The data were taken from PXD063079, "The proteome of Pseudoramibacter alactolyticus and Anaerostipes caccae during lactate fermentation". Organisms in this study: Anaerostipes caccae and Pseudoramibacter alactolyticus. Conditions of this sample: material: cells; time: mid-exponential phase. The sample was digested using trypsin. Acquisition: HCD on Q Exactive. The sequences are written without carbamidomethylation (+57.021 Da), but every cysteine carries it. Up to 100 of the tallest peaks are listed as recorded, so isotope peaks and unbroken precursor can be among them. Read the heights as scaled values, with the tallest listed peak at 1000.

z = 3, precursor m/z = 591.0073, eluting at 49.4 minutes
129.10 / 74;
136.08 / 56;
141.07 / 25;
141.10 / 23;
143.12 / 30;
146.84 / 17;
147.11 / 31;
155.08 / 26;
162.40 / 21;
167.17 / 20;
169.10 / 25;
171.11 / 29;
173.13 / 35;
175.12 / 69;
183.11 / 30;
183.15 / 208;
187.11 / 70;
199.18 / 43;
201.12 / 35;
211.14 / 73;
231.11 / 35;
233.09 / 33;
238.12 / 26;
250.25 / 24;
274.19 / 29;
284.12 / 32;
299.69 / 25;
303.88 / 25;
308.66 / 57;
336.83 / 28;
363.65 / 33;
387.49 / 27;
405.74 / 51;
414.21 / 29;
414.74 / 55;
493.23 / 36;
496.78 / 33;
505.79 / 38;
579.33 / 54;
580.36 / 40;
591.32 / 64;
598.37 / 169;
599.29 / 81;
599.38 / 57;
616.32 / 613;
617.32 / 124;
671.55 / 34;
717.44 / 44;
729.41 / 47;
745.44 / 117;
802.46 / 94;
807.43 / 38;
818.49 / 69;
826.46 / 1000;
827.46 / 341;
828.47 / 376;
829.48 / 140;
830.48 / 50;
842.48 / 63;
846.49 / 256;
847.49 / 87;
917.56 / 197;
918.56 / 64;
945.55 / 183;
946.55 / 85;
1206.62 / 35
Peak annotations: 175.12: y1, 616.32: y5, 308.66: y5^2, 729.41: y6, 826.46: y7, 598.37: b6, 299.69: b6^2, 745.44: b7, 846.49: b8, 945.55: b9, 599.29: y5-17, 580.36: b6-18, 828.47: b8-18, 414.74: b8-18^2, 717.44: a7, 917.56: a9, 173.13: TV-28 internal, 183.11: TV-18 internal, 183.15: PI-28 internal, 201.12: TV internal, 211.14: PI internal, 599.38: b6 iso1, 617.32: y5 iso1, 827.46: y7 iso1, 829.48: b8-18 iso1, 830.48: b8-18 iso2, 847.49: b8 iso1, 918.56: a9 iso1, 946.55: b9 iso1
Ranking:
* RILAGSFTVPIPTGWR (90%)
PTMs: none | Molecular formula: C83H131N23O20 | Theoretical neutral mass: 1769.9941 Da | Error: +3.4 ppm | Bonds covered: 7 of 15 | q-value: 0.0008 | Species: Pseudoramibacter alactolyticus | Observed mass: 1770.000 Da | Order not shown by the fragments: R1-S6, P12-W15